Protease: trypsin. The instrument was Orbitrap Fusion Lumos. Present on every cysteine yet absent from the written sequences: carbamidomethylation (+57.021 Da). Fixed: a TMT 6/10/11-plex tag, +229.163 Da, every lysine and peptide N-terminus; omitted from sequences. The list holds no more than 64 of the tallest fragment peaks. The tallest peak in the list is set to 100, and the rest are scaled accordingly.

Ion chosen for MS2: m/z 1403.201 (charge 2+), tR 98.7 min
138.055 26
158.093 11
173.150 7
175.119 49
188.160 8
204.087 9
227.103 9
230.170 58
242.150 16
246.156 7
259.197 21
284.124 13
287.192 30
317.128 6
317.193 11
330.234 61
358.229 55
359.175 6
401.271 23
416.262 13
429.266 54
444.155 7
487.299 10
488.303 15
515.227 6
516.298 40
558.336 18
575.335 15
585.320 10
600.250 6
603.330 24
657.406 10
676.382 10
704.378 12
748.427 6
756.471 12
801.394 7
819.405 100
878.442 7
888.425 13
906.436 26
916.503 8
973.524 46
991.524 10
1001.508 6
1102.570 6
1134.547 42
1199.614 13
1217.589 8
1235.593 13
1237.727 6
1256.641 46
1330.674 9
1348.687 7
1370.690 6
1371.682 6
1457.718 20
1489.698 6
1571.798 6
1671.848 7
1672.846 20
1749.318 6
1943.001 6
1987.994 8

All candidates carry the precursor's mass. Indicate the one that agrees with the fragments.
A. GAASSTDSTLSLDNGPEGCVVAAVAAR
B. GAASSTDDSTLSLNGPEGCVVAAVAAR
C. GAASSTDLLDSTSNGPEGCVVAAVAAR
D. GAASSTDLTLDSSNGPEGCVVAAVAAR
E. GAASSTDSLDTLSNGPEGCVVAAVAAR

Option E. Count of matched b and y ions: 22 for A, 22 for B, 23 for C, 23 for D and 27 for E.

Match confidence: high
Assigned peaks: b7+ at 819.405, a2+ at 330.234, intact tag at 230.170, b2+ at 358.229, b3+ at 429.266, y1+ at 175.119, y13+ at 1256.641, y10+ at 973.524, b10+ at 1134.547, b4+ at 516.298, b1+ at 287.192, b8+ at 906.436, b5+ at 603.330, a3+ at 401.271, a1+ at 259.197, y15+ at 1457.718, y6+ at 558.336, int(VAA) at 242.150, a4+ at 488.303, a5+ at 575.335, b8-H2O+ at 888.425, b11+ at 1235.593, int(GPE) at 284.124, y12+ at 1199.614, y4+ at 416.262, b6+ at 704.378, y8+ at 756.471, y3+ at 317.193, y1-NH3+ at 158.093, b5-H2O+ at 585.320, y5+ at 487.299, y7+ at 657.406, a6+ at 676.382, b12-H2O+ at 1330.674, int(PE) at 227.103, b11-H2O+ at 1217.589, y9+ at 916.503, y2+ at 246.156, b12+ at 1348.687, int(PEGC) at 444.155, y17+ at 1671.848, a8+ at 878.442, b7-H2O+ at 801.394, int(GCV) at 317.128, y14+ 13C at 1371.682, b9-H2O+ at 1001.508, int(CVV) at 359.175, y11+ at 1102.570, y14+ at 1370.690